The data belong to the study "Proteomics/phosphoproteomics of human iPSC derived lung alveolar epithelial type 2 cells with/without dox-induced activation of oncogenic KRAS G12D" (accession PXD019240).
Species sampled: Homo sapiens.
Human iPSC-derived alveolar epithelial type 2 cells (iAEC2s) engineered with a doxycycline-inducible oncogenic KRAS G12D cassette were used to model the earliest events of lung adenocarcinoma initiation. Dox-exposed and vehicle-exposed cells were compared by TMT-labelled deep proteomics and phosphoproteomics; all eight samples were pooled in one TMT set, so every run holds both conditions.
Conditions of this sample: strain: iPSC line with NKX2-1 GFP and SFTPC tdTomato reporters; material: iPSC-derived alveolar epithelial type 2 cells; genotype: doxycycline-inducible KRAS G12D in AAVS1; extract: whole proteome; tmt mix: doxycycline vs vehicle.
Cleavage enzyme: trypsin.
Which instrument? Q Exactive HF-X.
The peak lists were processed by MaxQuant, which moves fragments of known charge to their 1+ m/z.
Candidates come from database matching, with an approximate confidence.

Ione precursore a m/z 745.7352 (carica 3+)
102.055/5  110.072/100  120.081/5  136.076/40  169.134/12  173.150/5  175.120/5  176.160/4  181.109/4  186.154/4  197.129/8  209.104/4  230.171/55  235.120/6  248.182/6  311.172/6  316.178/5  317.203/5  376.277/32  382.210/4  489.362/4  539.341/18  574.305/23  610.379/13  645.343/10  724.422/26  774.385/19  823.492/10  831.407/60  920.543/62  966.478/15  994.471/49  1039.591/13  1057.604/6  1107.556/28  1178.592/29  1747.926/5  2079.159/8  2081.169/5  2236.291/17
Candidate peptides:
* (tmt)-SAADAEGYLAHPVNAYK(tmt) | 99%
Formula: C95[13C]8H157N23[15N]2O30
Calculated mass: 2234.1737 Da
Intensity explained: 88%
Bonds covered: 14 of 16
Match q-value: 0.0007
Protein match: Prolyl 4-hydroxylase subunit alpha-2 (P4HA2, O15460)
Protein positions: 72-88
Protein's organism: Homo sapiens
Precursor neutral mass: 2234.184 Da
Order taken from the database: A2-D4
Marked peaks: 376.277: y1+ +K(tmt); 539.341: y2+ +Y; 610.379: y3+ +A; 724.422: y4+ +N; 823.492: y5+ +V; 920.543: y6+ +P; 1057.604: y7+ +H; 317.203: b1+ +(tmt)-S; 574.305: b4+ +AAD; 645.343: b5+ +A; 774.385: b6+ +E; 831.407: b7+ +G; 994.471: b8+ +Y; 1107.556: b9+ +L; 1178.592: b10+ +A; 966.478: a8+; 169.134: internal-PV-CO; 181.109: internal-AH-CO; 197.129: internal-PV; 209.104: internal-AH; 235.120: internal-HP; 311.172: internal-PVN; 382.210: internal-PVNA; 102.055: imm(E); 110.072: imm(H); 136.076: imm(Y); 230.171: whole tag